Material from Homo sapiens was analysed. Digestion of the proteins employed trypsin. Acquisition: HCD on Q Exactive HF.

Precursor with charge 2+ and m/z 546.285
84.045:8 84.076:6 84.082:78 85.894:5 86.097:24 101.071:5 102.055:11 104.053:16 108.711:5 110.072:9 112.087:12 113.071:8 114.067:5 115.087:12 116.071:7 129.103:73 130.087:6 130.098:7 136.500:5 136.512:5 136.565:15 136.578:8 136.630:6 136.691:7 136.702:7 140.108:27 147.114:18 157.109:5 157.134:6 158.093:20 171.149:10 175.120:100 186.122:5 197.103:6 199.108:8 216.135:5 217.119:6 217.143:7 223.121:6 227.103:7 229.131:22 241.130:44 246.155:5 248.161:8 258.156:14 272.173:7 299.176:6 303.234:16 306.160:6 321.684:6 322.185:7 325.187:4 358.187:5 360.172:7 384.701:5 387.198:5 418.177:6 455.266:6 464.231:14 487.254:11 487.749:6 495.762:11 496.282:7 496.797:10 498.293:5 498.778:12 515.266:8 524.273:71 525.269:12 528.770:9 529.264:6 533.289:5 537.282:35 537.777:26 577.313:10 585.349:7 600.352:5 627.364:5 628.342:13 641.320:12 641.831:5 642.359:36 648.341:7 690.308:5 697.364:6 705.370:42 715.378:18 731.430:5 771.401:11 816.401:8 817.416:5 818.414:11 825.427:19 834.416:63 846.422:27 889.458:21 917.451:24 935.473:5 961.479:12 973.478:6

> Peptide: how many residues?
10 residues long.

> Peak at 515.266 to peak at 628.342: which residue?
The residue matching the gap of 113.076 is leucine or isoleucine (L/I), residue mass 113.084.

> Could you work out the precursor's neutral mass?
1090.555 Da, i.e. (m/z − 1.00728) × 2.

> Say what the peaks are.
- 175.12: y1
- 246.16: y2
- 464.23: y4
- 577.31: y5
- 648.34: y6
- 705.37: y7
- 834.42: y8
- 495.76: y9^2
- 258.16: b2
- 387.20: b3
- 515.27: b5
- 628.34: b6
- 715.38: b7
- 358.19: b7^2
- 846.42: b8
- 917.45: b9
- 157.11: y1-18
- 158.09: y1-17
- 229.13: y2-17
- 360.17: y3-17
- 816.40: y8-18
- 973.48: y9-17
- 487.25: y9-17^2
- 241.13: b2-17
- 306.16: b6-17^2
- 697.36: b7-18
- 818.41: a8
- 889.46: a9
- 537.28: parent-18^2
- 537.78: parent-17^2
- 84.05: imm. E-18
- 86.10: imm. L/I
- 102.06: imm. E
- 104.05: imm. M
- 112.09: imm. R-17

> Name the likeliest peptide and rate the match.
TREGALSMAR - firm, 99%

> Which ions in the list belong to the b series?
b2, b3, b5, b6, b7, b8 and b9.